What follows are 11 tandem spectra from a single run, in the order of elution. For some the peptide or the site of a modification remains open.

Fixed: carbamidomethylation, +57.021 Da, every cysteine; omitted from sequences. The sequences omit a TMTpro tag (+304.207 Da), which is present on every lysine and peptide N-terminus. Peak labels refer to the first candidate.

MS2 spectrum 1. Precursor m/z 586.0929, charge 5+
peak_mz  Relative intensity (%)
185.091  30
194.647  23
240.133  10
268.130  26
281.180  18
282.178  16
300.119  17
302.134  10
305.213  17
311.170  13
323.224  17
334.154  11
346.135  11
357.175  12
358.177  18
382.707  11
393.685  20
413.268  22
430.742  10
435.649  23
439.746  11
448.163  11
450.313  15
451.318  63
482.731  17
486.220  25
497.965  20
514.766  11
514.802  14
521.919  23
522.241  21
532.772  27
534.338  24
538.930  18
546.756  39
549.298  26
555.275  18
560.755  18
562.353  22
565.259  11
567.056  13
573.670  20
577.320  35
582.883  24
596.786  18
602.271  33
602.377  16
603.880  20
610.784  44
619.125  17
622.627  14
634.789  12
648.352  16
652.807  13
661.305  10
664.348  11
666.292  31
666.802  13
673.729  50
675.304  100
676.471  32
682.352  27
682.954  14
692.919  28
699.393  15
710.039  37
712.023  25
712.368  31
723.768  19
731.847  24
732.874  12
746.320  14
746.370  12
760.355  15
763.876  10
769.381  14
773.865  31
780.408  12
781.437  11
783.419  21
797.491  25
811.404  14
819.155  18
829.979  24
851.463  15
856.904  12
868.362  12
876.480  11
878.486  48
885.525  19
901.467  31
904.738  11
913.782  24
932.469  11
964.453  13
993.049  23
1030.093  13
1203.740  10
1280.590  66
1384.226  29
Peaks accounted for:
300.119  internal PSD
302.134  internal TAE
305.213  intact tag
357.175  internal PSTA
382.707  y4-17(2+)
430.742  y5-18(2+)
439.746  y5(2+)
451.318  y1
482.731  b5(2+)
486.220  internal PSTAE
546.756  b6(2+)
562.353  y2-17
602.271  b7-17(2+)
610.784  b7(2+)
675.304  b8(2+)
682.352  y10(2+)
712.368  b3
731.847  b9(2+)
732.874  y11(2+)
773.865  b10-17(2+)
780.408  y12-18(2+)
781.437  y4
878.486  y5
964.453  b5
Candidate: MEFHDQQELTPSTAEPSDQK
Reliability: 0.99
Could also be: none
Modifications: only the fixed ones
Formula: C113[13C]14H198N28[15N]4O44S
Precursor error: -1.0 ppm
Bonds covered: 10 of 19
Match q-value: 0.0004
Order taken from the database: M1-F3, H4-D5, P11-E15, S17-Q19

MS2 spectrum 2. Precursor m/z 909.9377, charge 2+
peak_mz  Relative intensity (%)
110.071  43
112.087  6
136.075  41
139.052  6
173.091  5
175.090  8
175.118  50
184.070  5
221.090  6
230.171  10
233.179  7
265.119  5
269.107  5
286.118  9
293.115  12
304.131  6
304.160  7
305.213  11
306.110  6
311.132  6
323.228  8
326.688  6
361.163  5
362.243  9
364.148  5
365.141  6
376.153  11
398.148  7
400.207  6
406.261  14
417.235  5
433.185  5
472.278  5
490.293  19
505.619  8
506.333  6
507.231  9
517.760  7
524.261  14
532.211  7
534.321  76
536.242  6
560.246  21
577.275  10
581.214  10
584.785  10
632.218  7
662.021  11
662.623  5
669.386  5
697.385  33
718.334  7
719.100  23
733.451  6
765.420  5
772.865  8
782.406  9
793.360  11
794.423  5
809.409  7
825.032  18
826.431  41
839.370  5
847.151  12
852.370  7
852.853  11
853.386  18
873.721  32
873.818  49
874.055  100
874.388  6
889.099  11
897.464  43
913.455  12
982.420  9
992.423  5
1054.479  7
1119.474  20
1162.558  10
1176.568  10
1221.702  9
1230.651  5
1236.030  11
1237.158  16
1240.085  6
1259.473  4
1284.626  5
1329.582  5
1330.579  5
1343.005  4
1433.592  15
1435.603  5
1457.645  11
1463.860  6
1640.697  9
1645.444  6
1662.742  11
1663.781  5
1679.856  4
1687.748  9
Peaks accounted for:
112.087  imm(R-17)
136.075  imm(Y)
175.118  y1
304.160  y2
305.213  intact tag
362.243  b1
472.278  b2-18
490.293  b2
560.246  y4-17
577.275  y4
782.406  b4
793.360  y6
913.455  b5
1329.582  y10
1330.579  y10 isotope
1457.645  y11
Candidate: GQYEMLSECLER
Reliability: 0.99
Could also be: none
Modifications: only the fixed ones
Formula: C70[13C]7H124N18[15N]2O26S2
Precursor error: -0.2 ppm
Bonds covered: 8 of 11
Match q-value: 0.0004
Order taken from the database: Y3-E4, S7-E8, C9-L10

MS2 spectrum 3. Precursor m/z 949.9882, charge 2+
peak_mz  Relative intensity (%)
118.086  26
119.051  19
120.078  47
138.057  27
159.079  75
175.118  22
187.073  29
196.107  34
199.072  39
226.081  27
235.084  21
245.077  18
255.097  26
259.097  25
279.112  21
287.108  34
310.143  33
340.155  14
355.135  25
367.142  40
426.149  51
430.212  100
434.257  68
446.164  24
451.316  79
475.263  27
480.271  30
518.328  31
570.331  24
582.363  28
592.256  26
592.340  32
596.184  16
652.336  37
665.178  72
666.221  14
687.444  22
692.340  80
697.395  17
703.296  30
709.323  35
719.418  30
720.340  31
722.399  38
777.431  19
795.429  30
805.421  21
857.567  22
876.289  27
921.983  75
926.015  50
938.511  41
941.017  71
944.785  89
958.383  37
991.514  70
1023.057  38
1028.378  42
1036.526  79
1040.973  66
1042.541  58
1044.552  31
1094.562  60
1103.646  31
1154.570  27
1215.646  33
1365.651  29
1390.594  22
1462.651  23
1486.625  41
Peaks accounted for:
434.257  b1
451.316  y1
582.363  y2
692.340  b3
777.431  a4
805.421  b4
1094.562  y6
1154.570  b7
Candidate: EEELGEYYMK
Reliability: 0.90
Could also be: none
Modifications: only the fixed ones
Formula: C73[13C]14H133N13[15N]4O27S
Precursor error: -0.5 ppm
Bonds covered: 6 of 9
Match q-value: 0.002
Order taken from the database: G5-Y7

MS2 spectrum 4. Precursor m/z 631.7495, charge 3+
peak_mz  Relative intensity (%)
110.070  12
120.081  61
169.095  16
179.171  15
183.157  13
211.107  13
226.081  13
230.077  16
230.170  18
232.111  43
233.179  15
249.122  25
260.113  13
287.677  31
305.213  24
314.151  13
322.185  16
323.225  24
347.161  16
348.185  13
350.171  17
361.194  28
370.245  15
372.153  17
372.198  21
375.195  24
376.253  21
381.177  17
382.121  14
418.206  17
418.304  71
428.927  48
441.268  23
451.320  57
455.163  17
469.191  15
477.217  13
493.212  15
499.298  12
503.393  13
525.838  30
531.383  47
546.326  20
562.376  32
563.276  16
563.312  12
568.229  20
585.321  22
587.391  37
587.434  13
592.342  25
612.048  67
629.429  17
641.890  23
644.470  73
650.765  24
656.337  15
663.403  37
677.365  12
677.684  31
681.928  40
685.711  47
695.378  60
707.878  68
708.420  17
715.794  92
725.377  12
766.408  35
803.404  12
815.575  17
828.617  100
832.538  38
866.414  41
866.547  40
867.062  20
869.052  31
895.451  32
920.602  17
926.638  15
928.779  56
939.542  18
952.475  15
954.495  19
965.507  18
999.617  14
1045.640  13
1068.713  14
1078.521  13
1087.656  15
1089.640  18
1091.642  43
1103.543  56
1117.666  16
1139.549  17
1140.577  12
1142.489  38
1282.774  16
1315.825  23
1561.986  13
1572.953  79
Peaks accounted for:
305.213  intact tag
418.304  b1
451.320  y1
503.393  a2
531.383  b2
644.470  b3
663.403  y3
681.928  y7(2+)
Candidate: LLLPGKPDK
Reliability: 0.90
Could also be: none
Modifications: only the fixed ones
Formula: C70[13C]21H156N14[15N]6O21
Precursor error: -0.7 ppm
Bonds covered: 5 of 8
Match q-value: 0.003
Order taken from the database: P4-K6, P7-D8

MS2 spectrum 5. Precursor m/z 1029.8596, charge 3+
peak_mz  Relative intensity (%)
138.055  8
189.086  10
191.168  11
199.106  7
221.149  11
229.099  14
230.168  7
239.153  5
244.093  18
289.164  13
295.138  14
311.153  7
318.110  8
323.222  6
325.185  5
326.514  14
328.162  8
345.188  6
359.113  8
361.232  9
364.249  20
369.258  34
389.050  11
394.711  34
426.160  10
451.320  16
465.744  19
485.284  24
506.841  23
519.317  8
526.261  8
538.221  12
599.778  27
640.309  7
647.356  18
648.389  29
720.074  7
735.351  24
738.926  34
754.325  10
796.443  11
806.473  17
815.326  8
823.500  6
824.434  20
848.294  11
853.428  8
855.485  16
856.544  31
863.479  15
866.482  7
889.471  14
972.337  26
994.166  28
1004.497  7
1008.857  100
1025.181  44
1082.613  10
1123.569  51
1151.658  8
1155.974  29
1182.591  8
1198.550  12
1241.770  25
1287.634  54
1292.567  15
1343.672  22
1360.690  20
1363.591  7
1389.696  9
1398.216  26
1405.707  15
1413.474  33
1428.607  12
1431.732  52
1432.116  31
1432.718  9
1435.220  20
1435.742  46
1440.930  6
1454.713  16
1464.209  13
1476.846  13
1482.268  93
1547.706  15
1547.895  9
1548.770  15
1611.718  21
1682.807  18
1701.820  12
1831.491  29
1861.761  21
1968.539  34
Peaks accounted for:
451.320  y1
506.841  y3(2+)
647.356  b3-64
648.389  y6-18(2+)
738.926  y7(2+)
796.443  a4
824.434  b4
1123.569  y14-18(2+)
1476.846  y7
1547.895  y8
1611.718  b11
Candidate: M[+15.9949]QMLEDEDDLAYAETEKK
Reliability: 0.45
Could also be: MQM[+15.9949]LEDEDDLAYAETEKK (confidence 0.45)
Positional isomers that this scan does not fully resolve.

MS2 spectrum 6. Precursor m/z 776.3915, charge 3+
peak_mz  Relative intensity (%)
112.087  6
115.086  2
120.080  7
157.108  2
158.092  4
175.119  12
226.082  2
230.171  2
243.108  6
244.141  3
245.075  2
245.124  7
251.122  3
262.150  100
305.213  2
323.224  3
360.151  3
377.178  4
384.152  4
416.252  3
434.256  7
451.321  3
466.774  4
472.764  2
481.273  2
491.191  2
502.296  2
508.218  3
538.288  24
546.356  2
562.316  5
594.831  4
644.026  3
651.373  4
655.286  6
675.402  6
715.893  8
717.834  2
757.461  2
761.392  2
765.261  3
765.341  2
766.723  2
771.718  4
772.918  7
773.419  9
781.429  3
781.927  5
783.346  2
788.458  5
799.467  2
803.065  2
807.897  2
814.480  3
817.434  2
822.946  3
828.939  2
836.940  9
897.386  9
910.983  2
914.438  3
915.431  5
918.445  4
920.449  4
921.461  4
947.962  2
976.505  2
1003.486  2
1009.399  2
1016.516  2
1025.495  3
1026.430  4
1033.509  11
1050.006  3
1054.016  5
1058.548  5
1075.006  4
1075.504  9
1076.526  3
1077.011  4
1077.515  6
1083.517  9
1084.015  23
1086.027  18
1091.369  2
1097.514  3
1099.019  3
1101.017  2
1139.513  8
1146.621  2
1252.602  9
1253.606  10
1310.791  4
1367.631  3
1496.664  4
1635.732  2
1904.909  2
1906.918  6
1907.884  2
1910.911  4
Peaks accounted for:
112.087  imm(R-17)
120.080  imm(F)
157.108  y1-18
158.092  y1-17
175.119  y1
243.108  internal NQ
244.141  y2-18
245.075  internal ED
245.124  y2-17
262.150  y2
305.213  intact tag
360.151  y3-17
377.178  y3
416.252  b4(2+)
434.256  b1
491.191  y4-17
508.218  y4
538.288  b6(2+)
562.316  b2
594.831  b7(2+)
651.373  b8(2+)
655.286  y5
675.402  b3
715.893  b9(2+)
765.341  y6-18
772.918  b10(2+)
773.419  b10(2+) isotope
783.346  y6
814.480  b4-17
836.940  b11(2+)
897.386  y7
1009.399  y8-17
1026.430  y8
1033.509  b14(2+)
1058.548  b6-17
1139.513  y9
1252.602  y10
1253.606  y10 isotope
1367.631  y11
1496.664  y12
1635.732  y13-17
Candidate: EQIREDILENQFMDSR
Reliability: 0.99
Could also be: none
Modifications: only the fixed ones
Formula: C92[13C]7H160N26[15N]2O34S
Precursor error: -0.9 ppm
Bonds covered: 15 of 15
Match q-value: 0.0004
Order taken from the database: none

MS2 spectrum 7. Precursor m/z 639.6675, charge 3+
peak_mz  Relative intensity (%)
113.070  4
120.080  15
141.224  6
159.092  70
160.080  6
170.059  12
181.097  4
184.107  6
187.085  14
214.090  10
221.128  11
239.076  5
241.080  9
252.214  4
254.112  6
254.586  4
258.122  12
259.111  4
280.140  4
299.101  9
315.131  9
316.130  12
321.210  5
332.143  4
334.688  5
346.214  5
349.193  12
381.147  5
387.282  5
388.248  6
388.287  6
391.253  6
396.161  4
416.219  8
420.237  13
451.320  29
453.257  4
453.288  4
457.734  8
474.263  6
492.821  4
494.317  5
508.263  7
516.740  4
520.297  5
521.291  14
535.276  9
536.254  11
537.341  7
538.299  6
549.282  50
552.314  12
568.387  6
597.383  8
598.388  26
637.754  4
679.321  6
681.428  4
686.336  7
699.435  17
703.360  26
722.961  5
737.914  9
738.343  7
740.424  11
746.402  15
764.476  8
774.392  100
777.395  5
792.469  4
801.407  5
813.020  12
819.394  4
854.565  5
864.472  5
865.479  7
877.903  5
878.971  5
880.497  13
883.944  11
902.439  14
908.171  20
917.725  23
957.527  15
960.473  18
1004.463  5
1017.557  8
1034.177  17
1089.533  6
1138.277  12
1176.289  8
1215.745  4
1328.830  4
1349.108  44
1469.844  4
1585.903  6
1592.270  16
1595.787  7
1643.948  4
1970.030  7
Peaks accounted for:
120.080  imm(F)
159.092  imm(W)
420.237  b1
451.320  y1
521.291  a2
549.282  b2
598.388  y2
681.428  y3-18
699.435  y3
703.360  b4
746.402  a5
774.392  b5
957.527  y5
960.473  b6
1089.533  b7
Candidate: DEPGAWEETFK
Reliability: 0.99
Could also be: none
Modifications: only the fixed ones
Formula: C75[13C]14H131N15[15N]4O27
Precursor error: -0.3 ppm
Bonds covered: 9 of 10
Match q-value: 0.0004
Order taken from the database: P3-G4

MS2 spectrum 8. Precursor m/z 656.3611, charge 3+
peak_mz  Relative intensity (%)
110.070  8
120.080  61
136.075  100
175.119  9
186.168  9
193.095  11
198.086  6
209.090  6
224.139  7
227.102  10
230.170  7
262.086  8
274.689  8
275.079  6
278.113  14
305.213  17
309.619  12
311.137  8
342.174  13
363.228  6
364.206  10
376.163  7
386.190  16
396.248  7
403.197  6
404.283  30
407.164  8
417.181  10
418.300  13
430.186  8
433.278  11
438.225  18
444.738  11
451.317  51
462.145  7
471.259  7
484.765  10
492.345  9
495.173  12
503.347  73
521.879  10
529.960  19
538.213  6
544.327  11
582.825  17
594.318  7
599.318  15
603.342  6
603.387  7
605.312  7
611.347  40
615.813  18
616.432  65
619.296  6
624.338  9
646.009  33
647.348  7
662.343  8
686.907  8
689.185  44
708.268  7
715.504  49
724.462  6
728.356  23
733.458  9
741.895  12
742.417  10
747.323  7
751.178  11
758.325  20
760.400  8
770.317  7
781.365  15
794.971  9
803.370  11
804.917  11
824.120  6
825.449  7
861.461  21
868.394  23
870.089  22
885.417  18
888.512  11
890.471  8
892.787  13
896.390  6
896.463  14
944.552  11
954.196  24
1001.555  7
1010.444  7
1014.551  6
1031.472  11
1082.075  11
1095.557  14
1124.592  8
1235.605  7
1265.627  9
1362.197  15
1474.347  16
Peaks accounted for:
120.080  imm(F)
136.075  imm(Y)
305.213  intact tag
386.190  y3(2+)
404.283  b1
451.317  y1
503.347  b2
594.318  y2-17
611.347  y2
616.432  b3
715.504  b4
868.394  y4-17
885.417  y4
Candidate: VVLVFGYNCCK
Reliability: 0.99
Could also be: none
Modifications: only the fixed ones
Formula: C77[13C]14H145N17[15N]4O22S2
Precursor error: -2.6 ppm
Bonds covered: 8 of 10
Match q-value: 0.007
Order taken from the database: F5-Y7

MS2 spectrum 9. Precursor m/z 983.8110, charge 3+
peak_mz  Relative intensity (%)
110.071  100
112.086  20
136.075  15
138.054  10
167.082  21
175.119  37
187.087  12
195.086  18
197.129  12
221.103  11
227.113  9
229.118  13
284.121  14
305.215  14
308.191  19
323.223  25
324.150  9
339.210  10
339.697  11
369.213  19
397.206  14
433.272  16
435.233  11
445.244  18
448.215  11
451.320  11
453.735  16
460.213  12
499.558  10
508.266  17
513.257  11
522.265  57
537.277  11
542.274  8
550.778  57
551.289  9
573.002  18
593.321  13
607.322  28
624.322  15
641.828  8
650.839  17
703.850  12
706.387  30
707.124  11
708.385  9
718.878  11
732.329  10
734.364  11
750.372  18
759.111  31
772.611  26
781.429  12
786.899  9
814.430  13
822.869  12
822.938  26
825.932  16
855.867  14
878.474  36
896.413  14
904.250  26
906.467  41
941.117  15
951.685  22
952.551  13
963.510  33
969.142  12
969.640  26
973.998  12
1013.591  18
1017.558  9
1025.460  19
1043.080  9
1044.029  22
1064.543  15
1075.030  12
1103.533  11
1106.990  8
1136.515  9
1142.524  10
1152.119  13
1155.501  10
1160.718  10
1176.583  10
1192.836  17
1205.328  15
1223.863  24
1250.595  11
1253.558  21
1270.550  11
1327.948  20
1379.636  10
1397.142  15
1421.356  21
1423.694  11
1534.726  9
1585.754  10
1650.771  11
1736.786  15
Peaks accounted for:
110.071  imm(H)
112.086  imm(R-17)
175.119  y1
305.215  intact tag
397.206  internal PEGI
433.272  b1
448.215  y4
513.257  b6-18(2+)
522.265  b6(2+)
542.274  b7-17(2+)
550.778  b7(2+)
607.322  b8(2+)
641.828  b9-18(2+)
650.839  b9(2+)
706.387  b3
732.329  y7-17
878.474  a5
896.413  y8
906.467  b5
1025.460  y9
1253.558  y11
1379.636  b23-17(2+)
1423.694  y13
1534.726  y14-18
1736.786  y16
Candidate: QLCAEHGISPEGIVEEFATEGTDR
Reliability: 0.99
Could also be: none
Modifications: only the fixed ones
Formula: C119[13C]7H198N32[15N]2O45S
Precursor error: -1.2 ppm
Bonds covered: 13 of 23
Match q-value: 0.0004
Order taken from the database: L2-C3, A4-E5, P10-E11, G12-I13, V14-E15, F17-E20, G21-D23

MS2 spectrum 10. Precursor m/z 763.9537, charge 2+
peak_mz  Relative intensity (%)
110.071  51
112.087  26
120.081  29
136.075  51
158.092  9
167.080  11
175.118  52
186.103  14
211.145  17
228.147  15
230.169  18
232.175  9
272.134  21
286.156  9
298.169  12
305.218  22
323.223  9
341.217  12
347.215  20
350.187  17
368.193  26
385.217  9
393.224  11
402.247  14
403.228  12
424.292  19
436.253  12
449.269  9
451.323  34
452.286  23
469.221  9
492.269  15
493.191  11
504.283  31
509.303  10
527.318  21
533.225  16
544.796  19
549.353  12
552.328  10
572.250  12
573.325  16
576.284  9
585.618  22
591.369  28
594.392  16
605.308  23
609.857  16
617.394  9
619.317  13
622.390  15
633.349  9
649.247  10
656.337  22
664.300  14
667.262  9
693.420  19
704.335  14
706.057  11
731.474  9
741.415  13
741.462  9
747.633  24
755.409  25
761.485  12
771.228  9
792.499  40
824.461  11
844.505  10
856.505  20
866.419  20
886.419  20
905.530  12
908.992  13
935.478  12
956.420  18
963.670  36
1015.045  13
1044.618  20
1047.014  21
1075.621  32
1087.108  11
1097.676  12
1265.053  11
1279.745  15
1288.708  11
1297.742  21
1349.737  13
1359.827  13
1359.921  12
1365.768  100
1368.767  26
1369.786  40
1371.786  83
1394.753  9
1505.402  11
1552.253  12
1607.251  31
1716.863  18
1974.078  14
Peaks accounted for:
112.087  imm(R-17)
120.081  imm(F)
136.075  imm(Y)
158.092  y1-17
175.118  y1
272.134  y2-17
341.217  internal GIAV
385.217  y3-17
402.247  y3
424.292  a1
452.286  b1
509.303  b2
594.392  a3
605.308  y5-17
622.390  b3
693.420  b4
792.499  b5
905.530  y8
1075.621  y10
Candidate: FGIAVLGYLNR
Reliability: 0.99
Could also be: none
Modifications: only the fixed ones
Formula: C66[13C]7H116N16[15N]2O17
Precursor error: -0.8 ppm
Bonds covered: 7 of 10
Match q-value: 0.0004
Order taken from the database: L6-Y8, L9-N10

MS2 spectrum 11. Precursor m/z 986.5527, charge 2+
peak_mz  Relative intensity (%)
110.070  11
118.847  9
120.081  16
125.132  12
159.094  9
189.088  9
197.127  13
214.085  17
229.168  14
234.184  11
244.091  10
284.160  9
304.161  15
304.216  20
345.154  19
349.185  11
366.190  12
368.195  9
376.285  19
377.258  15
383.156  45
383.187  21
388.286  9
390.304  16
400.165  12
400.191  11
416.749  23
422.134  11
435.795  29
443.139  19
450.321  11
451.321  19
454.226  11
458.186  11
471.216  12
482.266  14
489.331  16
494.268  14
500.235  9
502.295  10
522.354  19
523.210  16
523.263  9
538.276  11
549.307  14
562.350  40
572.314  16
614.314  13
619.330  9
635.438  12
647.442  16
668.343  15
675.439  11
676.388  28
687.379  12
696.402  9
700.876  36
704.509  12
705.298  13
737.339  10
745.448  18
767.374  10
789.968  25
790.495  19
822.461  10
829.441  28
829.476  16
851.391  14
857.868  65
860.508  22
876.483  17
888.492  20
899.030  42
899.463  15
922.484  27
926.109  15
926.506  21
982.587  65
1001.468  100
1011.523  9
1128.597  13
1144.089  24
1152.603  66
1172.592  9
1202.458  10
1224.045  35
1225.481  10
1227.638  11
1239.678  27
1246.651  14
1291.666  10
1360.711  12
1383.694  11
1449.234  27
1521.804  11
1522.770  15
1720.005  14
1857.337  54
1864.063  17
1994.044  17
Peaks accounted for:
159.094  imm(W)
451.321  y1
522.354  y2
562.350  b3
635.438  y3
647.442  a4
675.439  b4
860.508  b6
926.506  y5
1521.804  b11
Candidate: GISLANWMCLAK
Reliability: 0.90
Could also be: none
Modifications: only the fixed ones
Formula: C76[13C]14H148N18[15N]4O22S2
Precursor error: -1.1 ppm
Bonds covered: 7 of 11
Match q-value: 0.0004
Order taken from the database: G1-S3, A5-N6, M8-C9

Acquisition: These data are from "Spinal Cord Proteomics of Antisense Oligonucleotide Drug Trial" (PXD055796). Derived from Homo sapiens. The sample: run type: fraction series; material: spinal cord tissue; extract: high-pH reversed-phase peptide fraction; fraction: 49. The digest was prepared with trypsin. Setup: Orbitrap Astral, HCD.